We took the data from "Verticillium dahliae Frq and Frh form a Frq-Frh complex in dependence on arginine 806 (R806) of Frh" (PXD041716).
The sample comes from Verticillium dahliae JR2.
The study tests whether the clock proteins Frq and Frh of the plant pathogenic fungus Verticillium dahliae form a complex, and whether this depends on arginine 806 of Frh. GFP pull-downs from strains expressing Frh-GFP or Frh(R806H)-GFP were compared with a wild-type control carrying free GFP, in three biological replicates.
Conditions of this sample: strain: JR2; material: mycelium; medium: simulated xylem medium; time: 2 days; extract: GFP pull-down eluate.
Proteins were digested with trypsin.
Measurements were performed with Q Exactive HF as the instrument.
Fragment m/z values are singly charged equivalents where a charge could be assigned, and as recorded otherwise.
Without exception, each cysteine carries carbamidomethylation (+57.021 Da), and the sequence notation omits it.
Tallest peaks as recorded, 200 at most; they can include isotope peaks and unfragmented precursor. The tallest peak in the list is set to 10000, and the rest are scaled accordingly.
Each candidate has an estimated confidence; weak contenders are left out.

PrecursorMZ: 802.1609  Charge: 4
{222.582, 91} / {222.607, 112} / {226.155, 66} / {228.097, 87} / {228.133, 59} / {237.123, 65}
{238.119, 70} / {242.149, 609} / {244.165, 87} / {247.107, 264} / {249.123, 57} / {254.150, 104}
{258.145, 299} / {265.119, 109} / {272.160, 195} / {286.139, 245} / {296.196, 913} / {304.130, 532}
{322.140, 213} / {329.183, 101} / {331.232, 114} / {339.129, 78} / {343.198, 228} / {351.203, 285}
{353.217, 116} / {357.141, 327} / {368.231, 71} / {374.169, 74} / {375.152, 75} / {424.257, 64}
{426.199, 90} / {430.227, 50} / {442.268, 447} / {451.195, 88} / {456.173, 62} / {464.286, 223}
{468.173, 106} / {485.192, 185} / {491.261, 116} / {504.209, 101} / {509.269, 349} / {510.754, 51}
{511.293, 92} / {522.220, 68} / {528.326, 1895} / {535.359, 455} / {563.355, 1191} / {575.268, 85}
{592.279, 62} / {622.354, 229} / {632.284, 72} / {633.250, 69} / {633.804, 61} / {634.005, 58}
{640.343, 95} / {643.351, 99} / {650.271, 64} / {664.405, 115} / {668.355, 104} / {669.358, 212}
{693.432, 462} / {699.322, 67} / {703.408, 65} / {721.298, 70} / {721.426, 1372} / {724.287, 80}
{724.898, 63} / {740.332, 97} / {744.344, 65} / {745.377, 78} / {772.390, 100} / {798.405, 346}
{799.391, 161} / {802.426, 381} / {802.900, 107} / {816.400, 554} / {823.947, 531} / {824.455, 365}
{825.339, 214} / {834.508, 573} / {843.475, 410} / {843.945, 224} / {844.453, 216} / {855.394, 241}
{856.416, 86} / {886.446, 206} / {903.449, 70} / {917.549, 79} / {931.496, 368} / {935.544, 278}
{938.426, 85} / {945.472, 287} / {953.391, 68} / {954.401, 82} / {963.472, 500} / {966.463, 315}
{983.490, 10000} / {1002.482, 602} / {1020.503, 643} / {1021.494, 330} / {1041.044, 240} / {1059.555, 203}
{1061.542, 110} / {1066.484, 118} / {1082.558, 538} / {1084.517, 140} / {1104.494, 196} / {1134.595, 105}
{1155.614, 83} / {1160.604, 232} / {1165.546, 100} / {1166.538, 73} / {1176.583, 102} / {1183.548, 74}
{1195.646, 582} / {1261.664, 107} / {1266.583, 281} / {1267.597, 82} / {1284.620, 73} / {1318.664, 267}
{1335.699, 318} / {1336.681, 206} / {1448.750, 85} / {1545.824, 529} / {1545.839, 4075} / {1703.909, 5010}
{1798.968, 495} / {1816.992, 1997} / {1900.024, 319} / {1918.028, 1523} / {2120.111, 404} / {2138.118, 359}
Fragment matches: none
Likeliest peptide: unknown